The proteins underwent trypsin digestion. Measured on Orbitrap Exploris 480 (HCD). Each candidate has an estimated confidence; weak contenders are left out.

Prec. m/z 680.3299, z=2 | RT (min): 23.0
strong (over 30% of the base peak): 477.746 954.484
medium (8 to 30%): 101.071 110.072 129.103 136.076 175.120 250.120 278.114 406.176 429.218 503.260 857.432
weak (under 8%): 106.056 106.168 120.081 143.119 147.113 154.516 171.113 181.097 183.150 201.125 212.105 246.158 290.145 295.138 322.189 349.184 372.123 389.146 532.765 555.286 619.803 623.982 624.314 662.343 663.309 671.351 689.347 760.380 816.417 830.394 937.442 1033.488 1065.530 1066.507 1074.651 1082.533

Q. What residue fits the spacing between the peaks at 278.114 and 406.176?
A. The separation is 128.062, consistent with glutamine (Q) at residue mass 128.059.

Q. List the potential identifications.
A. NYQPPAWGEAAR
Probability correct: 99%

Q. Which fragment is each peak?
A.
| m/z | ion |
|---|---|
| 101.071 | imm(Q) |
| 136.076 | imm(Y) |
| 175.120 | y1 |
| 246.158 | y2 |
| 250.120 | a2 |
| 278.114 | b2 |
| 389.146 | b3-NH3 |
| 406.176 | b3 |
| 429.218 | y8(2+) |
| 477.746 | y9(2+) |
| 503.260 | y5 |
| 532.765 | y10-H2O(2+) |
| 689.347 | y6 |
| 760.380 | y7 |
| 857.432 | y8 |
| 954.484 | y9 |
| 1065.530 | y10-NH3 |
| 1082.533 | y10 |

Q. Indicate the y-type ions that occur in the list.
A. y1, y2, y5, y6, y7, y8, y9 and y10.

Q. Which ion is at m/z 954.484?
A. m/z 954.484 is assigned as y9, that is, the last 9 residues (PPAWGEAAR), charge 1+.